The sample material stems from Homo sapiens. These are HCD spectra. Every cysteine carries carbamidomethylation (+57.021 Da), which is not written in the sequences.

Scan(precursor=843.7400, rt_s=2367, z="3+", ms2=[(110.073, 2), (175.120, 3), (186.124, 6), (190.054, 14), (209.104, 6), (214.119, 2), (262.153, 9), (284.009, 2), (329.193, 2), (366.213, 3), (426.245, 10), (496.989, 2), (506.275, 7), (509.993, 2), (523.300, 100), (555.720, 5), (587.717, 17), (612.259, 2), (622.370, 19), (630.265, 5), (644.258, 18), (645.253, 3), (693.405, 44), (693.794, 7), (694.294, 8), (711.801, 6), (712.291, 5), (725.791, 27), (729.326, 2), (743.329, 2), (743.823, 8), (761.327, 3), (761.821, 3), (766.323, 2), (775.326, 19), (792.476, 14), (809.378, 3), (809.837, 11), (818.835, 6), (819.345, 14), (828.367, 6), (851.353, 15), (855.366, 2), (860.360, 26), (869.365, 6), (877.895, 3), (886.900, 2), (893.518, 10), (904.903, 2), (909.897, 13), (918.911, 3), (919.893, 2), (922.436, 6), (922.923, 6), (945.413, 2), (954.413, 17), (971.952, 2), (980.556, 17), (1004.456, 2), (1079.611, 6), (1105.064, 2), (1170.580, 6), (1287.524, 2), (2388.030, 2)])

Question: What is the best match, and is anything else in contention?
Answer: [Acetyl]-M[Oxidation]MSDENHRDIYVSTVAVPPPGR [95%]

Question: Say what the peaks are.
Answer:
| m/z | ion |
|---|---|
| 110.073 | immonium H |
| 175.120 | y1 |
| 190.054 | b1 |
| 262.153 | y5++ |
| 329.193 | y3 |
| 426.245 | y4 |
| 506.275 | y5-NH3 |
| 523.300 | y5 |
| 587.717 | b9++ |
| 622.370 | y6 |
| 644.258 | b10++ |
| 693.405 | y7 |
| 725.791 | b11++ |
| 766.323 | b12-H2O++ |
| 775.326 | b12++ |
| 792.476 | y8 |
| 809.837 | b13-H2O++ |
| 818.835 | b13++ |
| 860.360 | b14-H2O++ |
| 869.365 | b14++ |
| 893.518 | y9 |
| 909.897 | b15-H2O++ |
| 918.911 | b15++ |
| 945.413 | b16-H2O++ |
| 954.413 | b16++ |
| 980.556 | y10 |
| 1079.611 | y11 |
| 1105.064 | y20++ |
| 1170.580 | y21++ |
| 1287.524 | b10 |

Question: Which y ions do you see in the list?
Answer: y1, y3, y4, y5, y6, y7, y8, y9, y10, y11, y20 and y21.

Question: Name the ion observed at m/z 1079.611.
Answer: The ion y11 accounts for m/z 1079.611: the last 11 residues (VSTVAVPPPGR), charge 1+.